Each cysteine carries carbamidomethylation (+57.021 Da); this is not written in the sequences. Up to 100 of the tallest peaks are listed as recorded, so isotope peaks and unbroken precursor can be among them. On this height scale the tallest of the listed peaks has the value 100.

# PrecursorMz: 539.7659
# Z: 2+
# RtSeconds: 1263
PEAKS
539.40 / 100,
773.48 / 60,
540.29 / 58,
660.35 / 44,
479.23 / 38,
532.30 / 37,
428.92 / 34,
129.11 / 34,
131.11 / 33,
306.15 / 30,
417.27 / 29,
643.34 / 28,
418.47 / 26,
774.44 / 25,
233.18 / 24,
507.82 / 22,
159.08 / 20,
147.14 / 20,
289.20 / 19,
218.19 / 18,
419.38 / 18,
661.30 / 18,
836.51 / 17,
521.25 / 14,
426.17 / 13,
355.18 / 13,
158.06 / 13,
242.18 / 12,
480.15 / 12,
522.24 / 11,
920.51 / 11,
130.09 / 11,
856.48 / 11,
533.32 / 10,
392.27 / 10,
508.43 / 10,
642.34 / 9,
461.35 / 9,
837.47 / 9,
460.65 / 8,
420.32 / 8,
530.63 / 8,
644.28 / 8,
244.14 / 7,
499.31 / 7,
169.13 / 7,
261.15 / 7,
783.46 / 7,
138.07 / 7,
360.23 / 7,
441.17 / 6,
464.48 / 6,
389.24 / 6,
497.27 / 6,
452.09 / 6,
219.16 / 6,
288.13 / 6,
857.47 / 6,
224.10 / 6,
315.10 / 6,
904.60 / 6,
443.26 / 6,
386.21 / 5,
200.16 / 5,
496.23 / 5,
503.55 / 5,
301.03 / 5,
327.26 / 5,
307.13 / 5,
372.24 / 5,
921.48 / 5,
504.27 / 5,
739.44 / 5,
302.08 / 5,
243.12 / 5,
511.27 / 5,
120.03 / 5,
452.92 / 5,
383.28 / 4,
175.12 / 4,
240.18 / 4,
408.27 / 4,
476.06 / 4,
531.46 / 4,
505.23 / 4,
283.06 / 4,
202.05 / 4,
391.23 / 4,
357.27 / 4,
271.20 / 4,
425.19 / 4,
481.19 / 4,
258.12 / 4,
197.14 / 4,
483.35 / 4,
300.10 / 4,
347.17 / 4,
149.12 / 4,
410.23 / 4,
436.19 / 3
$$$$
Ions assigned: 773.48 y8, 660.35 y7, 532.30 y6, 129.11 y1-H2O, 131.11 a2, 306.15 b3, 417.27 y5, 774.44 y8 isotope, 159.08 b2, 147.14 y1, 289.20 y3, 218.19 y2, 661.30 y7 isotope, 920.51 y9, 533.32 y6 isotope, 642.34 y7-H2O, 360.23 y4, 288.13 b3-H2O, 200.16 y2-H2O, 496.23 y10(2+), 921.48 y9 isotope, 391.23 a4, 271.20 y3-H2O
First choice: SAM(ox)LQDGAAAK
Chance of being right: 0.99
PTMs: oxidation on M3 | Molecular formula: C43H75N13O17S | Mass error: +4.4 ppm | Intensity explained: 36% | Bond coverage: 10 of 10 | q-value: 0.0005 | Taxon: Trypanosoma brucei | Measured neutral mass: 1077.517 Da

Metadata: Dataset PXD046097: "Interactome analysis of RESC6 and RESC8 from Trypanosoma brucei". Derived from Trypanosoma brucei. Sample details: strain: procyclic form 29-13; material: mitochondrial extract; extract: streptavidin pulldown of biotinylated proteins; genotype: RESC6-TurboID, RESC14 RNAi. Digestion enzyme: trypsin. Fragment spectra were generated by HCD and measured on Orbitrap Fusion Lumos. Low-resolution MS/MS; allow 0.5 m/z on fragment masses.